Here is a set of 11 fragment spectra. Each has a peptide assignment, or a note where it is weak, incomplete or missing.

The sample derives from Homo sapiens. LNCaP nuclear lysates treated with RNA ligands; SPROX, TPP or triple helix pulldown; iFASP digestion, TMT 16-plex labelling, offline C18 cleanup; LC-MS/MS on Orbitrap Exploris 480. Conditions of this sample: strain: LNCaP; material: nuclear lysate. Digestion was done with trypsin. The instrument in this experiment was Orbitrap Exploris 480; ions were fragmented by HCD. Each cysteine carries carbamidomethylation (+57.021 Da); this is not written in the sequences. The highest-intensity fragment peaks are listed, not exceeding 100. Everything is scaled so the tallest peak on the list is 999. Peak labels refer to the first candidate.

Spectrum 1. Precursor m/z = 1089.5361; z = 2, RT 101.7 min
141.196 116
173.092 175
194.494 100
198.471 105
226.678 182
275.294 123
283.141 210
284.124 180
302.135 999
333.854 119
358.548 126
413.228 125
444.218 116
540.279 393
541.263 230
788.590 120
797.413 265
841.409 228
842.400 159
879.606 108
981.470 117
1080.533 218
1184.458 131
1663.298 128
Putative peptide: not identified

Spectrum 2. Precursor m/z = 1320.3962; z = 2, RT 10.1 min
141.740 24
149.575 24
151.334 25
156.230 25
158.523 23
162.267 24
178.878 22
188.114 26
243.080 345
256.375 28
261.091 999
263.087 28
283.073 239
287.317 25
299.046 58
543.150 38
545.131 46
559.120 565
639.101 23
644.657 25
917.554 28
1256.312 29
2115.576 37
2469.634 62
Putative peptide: not identified

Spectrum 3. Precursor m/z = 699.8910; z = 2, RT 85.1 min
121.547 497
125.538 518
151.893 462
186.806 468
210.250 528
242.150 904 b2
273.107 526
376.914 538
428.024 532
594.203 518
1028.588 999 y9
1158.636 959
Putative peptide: IQEPNTFPAILR [possible]

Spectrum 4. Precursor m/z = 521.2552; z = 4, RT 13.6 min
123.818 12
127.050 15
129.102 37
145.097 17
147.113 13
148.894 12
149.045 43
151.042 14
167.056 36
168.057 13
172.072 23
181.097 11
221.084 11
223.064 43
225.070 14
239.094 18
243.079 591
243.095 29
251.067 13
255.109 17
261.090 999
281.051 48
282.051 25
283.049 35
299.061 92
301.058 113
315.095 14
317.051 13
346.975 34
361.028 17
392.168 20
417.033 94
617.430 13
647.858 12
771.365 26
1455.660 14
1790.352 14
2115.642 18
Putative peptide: no peptide assigned

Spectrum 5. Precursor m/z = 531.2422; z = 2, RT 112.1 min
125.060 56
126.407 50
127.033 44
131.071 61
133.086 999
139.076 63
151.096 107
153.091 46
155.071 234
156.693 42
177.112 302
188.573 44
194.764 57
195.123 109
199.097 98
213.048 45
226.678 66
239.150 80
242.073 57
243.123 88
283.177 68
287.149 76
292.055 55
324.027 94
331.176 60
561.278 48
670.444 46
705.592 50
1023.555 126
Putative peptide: no confident match

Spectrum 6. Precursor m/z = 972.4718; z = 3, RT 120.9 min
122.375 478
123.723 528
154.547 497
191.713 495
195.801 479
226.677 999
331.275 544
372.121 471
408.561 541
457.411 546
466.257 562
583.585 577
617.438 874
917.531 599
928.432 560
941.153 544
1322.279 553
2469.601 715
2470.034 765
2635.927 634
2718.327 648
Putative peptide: no confident match

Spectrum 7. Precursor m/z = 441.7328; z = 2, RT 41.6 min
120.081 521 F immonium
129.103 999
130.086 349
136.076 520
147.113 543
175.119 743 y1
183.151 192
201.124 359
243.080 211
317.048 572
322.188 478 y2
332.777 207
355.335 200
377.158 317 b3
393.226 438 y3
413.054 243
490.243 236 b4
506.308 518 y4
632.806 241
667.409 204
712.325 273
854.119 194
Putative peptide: [Gln->pyro-Glu]-QQHLAFR [likely]

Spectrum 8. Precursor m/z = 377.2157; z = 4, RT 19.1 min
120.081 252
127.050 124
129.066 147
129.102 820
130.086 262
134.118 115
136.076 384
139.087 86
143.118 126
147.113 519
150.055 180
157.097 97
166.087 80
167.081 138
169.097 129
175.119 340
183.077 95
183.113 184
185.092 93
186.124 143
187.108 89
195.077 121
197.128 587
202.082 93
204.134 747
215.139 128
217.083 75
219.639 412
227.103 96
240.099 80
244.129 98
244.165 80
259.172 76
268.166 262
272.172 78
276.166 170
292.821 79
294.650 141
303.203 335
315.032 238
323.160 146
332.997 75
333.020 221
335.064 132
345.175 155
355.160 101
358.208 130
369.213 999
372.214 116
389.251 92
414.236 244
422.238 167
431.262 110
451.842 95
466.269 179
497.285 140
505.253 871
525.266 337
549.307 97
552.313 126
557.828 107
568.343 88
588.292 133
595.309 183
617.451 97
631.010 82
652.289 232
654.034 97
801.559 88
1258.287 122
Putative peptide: unidentified

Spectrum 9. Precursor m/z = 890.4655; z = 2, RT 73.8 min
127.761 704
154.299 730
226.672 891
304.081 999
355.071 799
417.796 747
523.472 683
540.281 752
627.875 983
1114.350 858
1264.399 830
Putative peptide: no confident match

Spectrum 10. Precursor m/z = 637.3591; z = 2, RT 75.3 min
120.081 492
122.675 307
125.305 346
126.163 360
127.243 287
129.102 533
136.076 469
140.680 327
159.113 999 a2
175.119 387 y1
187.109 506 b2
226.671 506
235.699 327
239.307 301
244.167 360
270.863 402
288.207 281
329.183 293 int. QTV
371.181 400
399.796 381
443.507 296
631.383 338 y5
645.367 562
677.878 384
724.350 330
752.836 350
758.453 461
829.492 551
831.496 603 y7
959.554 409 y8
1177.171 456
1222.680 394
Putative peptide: SVQQTVELLTR [probable]

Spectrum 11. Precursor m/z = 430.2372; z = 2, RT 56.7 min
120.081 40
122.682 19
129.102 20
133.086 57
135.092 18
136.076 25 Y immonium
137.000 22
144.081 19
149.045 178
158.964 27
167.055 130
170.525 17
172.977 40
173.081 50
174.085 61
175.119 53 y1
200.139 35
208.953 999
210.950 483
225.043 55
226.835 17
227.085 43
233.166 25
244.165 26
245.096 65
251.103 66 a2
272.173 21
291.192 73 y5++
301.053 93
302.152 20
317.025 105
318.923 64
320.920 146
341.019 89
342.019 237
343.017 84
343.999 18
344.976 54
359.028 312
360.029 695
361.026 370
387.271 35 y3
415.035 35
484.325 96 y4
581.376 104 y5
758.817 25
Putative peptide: DYPPVLR [possible]